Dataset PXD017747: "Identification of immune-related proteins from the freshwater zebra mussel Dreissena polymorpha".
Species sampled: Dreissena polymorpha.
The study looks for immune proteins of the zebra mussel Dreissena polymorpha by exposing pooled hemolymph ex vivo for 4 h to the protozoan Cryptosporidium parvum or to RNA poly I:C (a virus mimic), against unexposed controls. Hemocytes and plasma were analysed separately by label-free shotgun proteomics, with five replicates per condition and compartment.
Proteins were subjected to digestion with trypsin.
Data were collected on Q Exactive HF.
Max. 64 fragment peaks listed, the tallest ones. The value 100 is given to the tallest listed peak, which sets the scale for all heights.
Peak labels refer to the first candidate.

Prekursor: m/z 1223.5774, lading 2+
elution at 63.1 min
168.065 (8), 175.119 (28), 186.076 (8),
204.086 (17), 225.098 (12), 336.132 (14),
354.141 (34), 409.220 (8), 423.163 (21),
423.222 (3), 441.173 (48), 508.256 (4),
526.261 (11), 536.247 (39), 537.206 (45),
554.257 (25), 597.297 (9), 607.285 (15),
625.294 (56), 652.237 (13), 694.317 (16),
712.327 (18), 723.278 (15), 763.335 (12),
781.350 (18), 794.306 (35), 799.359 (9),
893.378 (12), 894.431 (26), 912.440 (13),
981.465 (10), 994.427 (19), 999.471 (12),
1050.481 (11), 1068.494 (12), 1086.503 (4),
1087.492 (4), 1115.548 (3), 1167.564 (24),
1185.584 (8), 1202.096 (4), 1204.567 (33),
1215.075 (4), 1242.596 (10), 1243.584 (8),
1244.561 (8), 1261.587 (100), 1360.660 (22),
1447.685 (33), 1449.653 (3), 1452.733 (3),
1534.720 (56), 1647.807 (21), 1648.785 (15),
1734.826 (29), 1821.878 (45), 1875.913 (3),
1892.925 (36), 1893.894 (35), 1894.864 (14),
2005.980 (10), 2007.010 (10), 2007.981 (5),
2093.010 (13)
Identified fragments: 175.119 (y1+ +R), 537.206 (y4+ +C[Carbamidomethyl]SD), 652.237 (y5+ +D), 723.278 (y6+ +A), 794.306 (y7+ +A), 893.378 (y8+ +V), 994.427 (y9+ +T), 1204.567 (y11+ +PI), 1261.587 (y12+ +G), 1360.660 (y13+ +V), 1447.685 (y14+ +S), 1534.720 (y15+ +S), 1647.807 (y16+ +L), 1734.826 (y17+ +S), 1821.878 (y18+ +S), 1892.925 (y19+ +A), 2005.980 (y20+ +L), 2093.010 (y21+ +S), 1115.548 (y22++ +H), 354.141 (b3+ +SEH), 441.173 (b4+ +S), 554.257 (b5+ +L), 625.294 (b6+ +A), 712.327 (b7+ +S), 799.359 (b8+ +S), 912.440 (b9+ +L), 999.471 (b10+ +S), 1086.503 (b11+ +S), 1185.584 (b12+ +V), 1242.596 (b13+ +G), 1452.733 (b15+ +PI), 1243.584 (y12-H2O+), 1244.561 (y12-NH3+), 336.132 (b3-H2O+), 423.163 (b4-H2O+), 536.247 (b5-H2O+), 607.285 (b6-H2O+), 694.317 (b7-H2O+), 781.350 (b8-H2O+), 894.431 (b9-H2O+), 981.465 (b10-H2O+), 1068.494 (b11-H2O+), 1167.564 (b12-H2O+), 526.261 (a5+), 597.297 (a6+), 1215.075 (precursor-NH3++), 225.098 (HS internal), 409.220 (HSLA internal)
Candidate: SEHSLASSLSSVGPITVAADC[Carbamidomethyl]SDR
Certainty: confident
Chemical formula: C99H164N30O40S | Calculated mass: 2445.1442 Da | Explained intensity: 87% | Cleavages seen: 19 of 23 | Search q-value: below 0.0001 | Taxon: Dreissena polymorpha